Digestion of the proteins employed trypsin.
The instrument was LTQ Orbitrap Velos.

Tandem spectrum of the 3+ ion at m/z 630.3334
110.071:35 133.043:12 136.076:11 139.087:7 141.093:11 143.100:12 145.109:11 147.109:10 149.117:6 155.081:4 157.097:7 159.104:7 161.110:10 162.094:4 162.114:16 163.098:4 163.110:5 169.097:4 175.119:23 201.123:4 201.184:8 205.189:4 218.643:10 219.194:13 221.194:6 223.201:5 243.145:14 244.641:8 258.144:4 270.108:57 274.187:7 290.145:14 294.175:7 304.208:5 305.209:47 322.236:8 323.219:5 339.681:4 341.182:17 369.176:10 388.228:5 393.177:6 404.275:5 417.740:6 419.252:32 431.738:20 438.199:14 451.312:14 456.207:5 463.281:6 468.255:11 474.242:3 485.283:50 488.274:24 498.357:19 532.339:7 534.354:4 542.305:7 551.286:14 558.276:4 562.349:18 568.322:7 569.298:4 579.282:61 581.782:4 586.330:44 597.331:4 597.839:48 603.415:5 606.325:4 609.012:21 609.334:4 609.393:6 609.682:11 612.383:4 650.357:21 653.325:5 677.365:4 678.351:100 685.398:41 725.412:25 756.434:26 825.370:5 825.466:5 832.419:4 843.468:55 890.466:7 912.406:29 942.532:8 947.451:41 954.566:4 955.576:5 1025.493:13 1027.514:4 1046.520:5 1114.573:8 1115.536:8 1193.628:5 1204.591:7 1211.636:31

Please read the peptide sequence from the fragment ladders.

The neutral mass is 1887.978 Da for the 3+ precursor at m/z 630.3334.

y series, reading in from the C-terminus, initial value water plus a proton (19.018):
y1 175.119: +156.101 = R
y2 274.187: +99.068 = V
y 388.228: +114.041 = a mass that would fit N, or G + G
y 485.283: +97.055 = P
y 586.330: +101.047 = T
y 685.398: +99.068 = V
y 756.434: +71.036 = A
y 843.468: +87.034 = S
y 942.532: +99.064 = V
y 1114.573: +172.041 = a gap consistent with D + G
y 1211.636: +97.063 = P
Taking the last y ion from MH+ leaves 677.35 = a gap (residues unknown)

Reading from the N-terminal end, the b series starts at a proton (1.007):
b1 419.252: +418.245 = N with the terminal +304.21
b2 579.282: +160.030 = C(+57.02)
b3 678.351: +99.069 = V
b5 832.419: +154.068 = a gap consistent with G + P
b6 947.451: +115.032 = D
b7 1046.520: +99.069 = V
b9 1204.591: +158.071 = a gap consistent with A + S, or G + T

Between the cleavages of b 832.419 and y 1114.573, by the precursor mass: 57.00 = G

Reading, N- to C-terminus: (+304.21)-NC(+57.02)VPGDVSAVTP(114.041 Da)VR (unresolved stretches are given as masses).

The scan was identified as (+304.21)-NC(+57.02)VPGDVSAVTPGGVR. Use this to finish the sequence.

114.041: GG, 114.043 by calculation
Its calculated mass is 1887.978 Da, and the precursor gives 1887.978.

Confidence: secure
Assignments: 133.043 is C(cam) immonium; 155.081 is PG internal; 157.097 is GV internal; 175.119 is y1; 201.123 is VT internal; 243.145 is y5 2+; 258.144 is VSA internal; 270.108 is PGD internal; 274.187 is y2; 369.176 is VPGD internal; 388.228 is y4; 419.252 is b1; 456.207 is PGDVS internal; 468.255 is y5-NH3; 485.283 is y5; 551.286 is a2; 568.322 is y6-H2O; 569.298 is y6-NH3; 579.282 is b2; 586.330 is y6; 606.325 is y13 2+; 650.357 is a3; 678.351 is b3; 685.398 is y7; 756.434 is y8; 825.466 is y9-H2O; 832.419 is b5; 843.468 is y9; 942.532 is y10; 947.451 is b6; 1046.520 is b7; 1114.573 is y12; 1115.536 is b8-H2O; 1193.628 is y13-H2O; 1204.591 is b9; 1211.636 is y13